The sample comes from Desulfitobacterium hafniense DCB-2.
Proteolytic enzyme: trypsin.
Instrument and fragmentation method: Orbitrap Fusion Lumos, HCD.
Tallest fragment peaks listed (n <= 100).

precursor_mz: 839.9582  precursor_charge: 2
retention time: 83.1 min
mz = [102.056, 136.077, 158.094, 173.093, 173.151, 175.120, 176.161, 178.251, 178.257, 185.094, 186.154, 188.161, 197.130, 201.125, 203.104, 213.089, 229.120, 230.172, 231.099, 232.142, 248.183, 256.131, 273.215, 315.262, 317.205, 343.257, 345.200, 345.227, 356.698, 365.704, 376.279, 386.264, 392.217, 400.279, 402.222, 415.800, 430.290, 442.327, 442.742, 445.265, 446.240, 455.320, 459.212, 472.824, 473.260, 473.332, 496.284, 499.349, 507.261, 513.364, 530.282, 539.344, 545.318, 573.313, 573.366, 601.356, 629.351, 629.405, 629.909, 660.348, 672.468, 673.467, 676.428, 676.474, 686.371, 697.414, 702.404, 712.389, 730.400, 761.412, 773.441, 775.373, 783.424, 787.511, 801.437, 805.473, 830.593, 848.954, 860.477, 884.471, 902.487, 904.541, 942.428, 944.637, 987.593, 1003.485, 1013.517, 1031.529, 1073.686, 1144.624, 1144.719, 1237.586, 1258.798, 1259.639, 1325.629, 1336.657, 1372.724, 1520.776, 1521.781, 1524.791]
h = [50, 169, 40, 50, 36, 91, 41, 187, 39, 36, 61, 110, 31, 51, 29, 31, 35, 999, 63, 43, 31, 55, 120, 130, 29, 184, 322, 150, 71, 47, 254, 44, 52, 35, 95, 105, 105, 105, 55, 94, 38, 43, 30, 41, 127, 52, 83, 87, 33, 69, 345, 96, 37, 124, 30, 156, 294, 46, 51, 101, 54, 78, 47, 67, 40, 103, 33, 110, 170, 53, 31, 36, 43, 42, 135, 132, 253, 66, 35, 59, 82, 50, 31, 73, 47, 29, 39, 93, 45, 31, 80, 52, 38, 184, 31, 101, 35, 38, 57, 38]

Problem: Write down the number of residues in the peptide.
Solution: The peptide is 13 residues long.

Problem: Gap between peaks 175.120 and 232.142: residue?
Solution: Gap 57.022: glycine (G), residue mass 57.021.

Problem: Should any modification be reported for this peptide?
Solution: Yes: a TMT 6/10/11-plex tag on the N-terminus and deamidation on N7.

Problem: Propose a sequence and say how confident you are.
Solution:
#1 (+229.16)-IVAYEVN(+0.98)SNNIGR (very strong, 98%)

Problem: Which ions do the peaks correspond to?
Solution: immonium E = 102.056; immonium Y = 136.077; y1-NH3 = 158.094; y1 = 175.120; intact tag = 230.172; y2 = 232.142; a1 = 315.262; b1 = 343.257; y3 = 345.227; b2 = 442.327; b3 = 513.364; y5 = 573.313; y6 = 660.348; b4 = 676.428; y7 = 775.373; b5 = 805.473; b6 = 904.541; y9 = 1003.485; y11 = 1237.586; y12 = 1336.657